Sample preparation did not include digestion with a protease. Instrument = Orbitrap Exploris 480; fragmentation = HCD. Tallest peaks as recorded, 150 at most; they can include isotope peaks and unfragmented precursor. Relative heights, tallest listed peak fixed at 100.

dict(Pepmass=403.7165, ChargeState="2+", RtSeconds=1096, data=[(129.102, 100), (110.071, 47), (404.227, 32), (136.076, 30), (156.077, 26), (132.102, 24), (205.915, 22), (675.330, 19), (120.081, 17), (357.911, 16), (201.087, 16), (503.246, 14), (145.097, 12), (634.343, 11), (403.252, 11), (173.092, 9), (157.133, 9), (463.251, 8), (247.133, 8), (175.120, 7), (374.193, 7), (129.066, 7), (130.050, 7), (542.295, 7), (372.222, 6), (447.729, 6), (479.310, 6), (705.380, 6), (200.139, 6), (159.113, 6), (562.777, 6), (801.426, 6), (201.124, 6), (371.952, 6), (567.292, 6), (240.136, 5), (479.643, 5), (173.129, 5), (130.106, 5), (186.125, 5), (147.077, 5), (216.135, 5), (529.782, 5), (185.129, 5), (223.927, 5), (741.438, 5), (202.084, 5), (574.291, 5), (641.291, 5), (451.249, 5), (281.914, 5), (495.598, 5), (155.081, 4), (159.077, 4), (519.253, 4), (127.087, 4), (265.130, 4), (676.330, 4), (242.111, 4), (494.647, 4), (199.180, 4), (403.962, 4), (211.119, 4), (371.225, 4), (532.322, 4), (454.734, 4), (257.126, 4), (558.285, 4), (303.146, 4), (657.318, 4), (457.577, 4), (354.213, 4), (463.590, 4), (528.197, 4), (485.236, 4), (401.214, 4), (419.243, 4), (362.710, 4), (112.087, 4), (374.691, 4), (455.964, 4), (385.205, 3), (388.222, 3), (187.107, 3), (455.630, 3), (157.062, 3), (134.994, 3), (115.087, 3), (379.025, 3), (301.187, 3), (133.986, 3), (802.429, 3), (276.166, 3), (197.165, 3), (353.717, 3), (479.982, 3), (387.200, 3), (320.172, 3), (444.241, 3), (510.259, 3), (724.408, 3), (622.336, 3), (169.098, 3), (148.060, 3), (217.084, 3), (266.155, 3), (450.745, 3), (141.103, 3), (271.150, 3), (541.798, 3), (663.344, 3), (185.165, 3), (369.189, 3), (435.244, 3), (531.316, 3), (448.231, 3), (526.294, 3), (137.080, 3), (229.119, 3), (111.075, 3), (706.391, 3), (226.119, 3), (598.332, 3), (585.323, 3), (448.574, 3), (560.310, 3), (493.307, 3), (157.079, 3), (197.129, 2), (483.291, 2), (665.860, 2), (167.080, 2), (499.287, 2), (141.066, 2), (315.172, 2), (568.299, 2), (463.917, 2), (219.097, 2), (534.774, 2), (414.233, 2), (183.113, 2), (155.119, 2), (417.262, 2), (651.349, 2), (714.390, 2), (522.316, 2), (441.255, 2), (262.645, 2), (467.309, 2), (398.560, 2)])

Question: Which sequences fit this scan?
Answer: {"TAKASTDL": "very strong"}

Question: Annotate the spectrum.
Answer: 132.10 [y1]; 145.10 [a2]; 155.08 [b2-H2O]; 173.09 [b2]; 229.12 [y2-H2O]; 247.13 [y2]; 301.19 [b3]; 354.21 [b4-H2O]; 372.22 [b4]; 542.30 [b6-H2O]; 560.31 [b6]; 634.34 [y6]; 657.32 [b7-H2O]; 675.33 [b7]; 676.33 [b7 isotope]; 705.38 [y7]

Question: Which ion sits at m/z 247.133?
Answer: m/z 247.133: y2, the last 2 residues (DL), charge 1+.

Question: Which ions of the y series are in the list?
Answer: y1, y2, y6 and y7.